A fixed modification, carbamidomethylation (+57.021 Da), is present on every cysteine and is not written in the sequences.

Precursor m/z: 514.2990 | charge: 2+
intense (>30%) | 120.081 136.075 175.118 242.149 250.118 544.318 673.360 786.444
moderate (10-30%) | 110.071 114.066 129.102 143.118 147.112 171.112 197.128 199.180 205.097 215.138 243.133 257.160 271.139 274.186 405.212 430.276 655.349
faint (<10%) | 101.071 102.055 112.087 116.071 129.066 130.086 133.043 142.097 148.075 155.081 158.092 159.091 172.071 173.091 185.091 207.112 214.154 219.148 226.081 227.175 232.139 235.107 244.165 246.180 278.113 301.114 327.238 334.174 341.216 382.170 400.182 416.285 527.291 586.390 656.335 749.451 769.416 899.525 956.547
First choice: AGILENGVVR
Conf.: very strong
Modifications: none
Theoretical neutral mass: 1026.5822 Da
Mass error: +1.2 ppm
Intensity explained: 60%
Organism: Rattus norvegicus
Peptide ends: one end was not made by the enzyme
Labelled peaks: {"101.07": "a(2)", "102.06": "immonium E", "112.09": "immonium R-NH3", "129.07": "b(2)", "143.12": "internal GI-CO", "158.09": "y(1)-NH3", "171.11": "internal GI", "172.07": "internal NG", "175.12": "y(1)", "199.18": "internal IL-CO", "214.15": "a(3)", "215.14": "internal LE-CO", "227.18": "internal IL", "242.15": "b(3)", "243.13": "internal LE", "257.16": "y(2)-NH3", "271.14": "internal NGV", "274.19": "y(2)", "301.11": "internal ENG", "400.18": "internal ENGV", "430.28": "y(4)", "527.29": "y(5)-NH3", "544.32": "y(5)", "656.34": "y(6)-NH3", "673.36": "y(6)", "769.42": "y(7)-NH3", "786.44": "y(7)", "899.53": "y(8)", "956.55": "y(9)"}

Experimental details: Sample source (organism): Rattus norvegicus. The sample: method: nanoLC-MS/MS, data-dependent acquisition, label-free. Protease: trypsin.